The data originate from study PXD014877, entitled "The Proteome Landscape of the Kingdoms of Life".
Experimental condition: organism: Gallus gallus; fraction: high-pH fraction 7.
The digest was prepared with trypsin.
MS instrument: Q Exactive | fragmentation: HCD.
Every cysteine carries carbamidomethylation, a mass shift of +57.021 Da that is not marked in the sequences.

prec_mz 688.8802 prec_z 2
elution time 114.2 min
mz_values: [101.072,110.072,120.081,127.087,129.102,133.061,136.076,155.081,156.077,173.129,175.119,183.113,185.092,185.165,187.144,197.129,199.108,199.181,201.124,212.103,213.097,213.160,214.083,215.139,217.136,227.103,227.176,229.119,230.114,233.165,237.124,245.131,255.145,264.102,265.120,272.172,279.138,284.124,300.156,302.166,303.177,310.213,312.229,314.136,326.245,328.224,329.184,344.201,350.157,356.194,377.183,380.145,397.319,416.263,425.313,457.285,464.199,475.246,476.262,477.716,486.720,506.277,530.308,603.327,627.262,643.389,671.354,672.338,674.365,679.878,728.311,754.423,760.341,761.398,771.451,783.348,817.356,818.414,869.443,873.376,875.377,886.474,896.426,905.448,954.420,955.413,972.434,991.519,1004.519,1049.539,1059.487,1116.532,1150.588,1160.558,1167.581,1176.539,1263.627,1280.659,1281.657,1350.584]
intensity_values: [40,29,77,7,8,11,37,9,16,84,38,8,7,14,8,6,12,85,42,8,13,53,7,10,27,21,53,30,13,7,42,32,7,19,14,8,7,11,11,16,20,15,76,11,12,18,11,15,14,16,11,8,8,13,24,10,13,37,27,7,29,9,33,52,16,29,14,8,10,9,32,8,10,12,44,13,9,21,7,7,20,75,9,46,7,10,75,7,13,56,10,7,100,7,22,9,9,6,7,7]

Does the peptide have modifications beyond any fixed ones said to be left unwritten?
Nope.

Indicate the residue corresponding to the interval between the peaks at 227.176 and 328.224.
The spacing of 101.048 matches threonine (T), whose residue mass is 101.048.

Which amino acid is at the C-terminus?
Arginine, symbol R.

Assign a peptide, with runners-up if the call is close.
LLTYDQLNIQR [very high]

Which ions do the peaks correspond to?
  175.119 y1
  303.177 y2
  416.263 y3
  530.308 y4
  643.389 y5
  771.451 y6
  886.474 y7
  1049.539 y8
  1150.588 y9
  227.176 b2
  328.224 b3
  754.423 y6-NH3
  869.443 y7-NH3
  310.213 b3-H2O
  199.181 a2
  679.878 precursor-H2O++
  356.194 int QLN
  380.145 int TYD
  101.072 Imm-Q
  136.076 Imm-Y
Likely also present: LDAAM(+15.99)AGHIYVSGSAPSFPR (3+), giving b2 229.119, y2 272.172, b3 300.156, y4 506.277, y5 603.327, y6 674.365, y7 761.398, b8 783.348, y8 818.414, b9 896.426, y9 905.448, y10 1004.519, y11 1167.581, y12 1280.659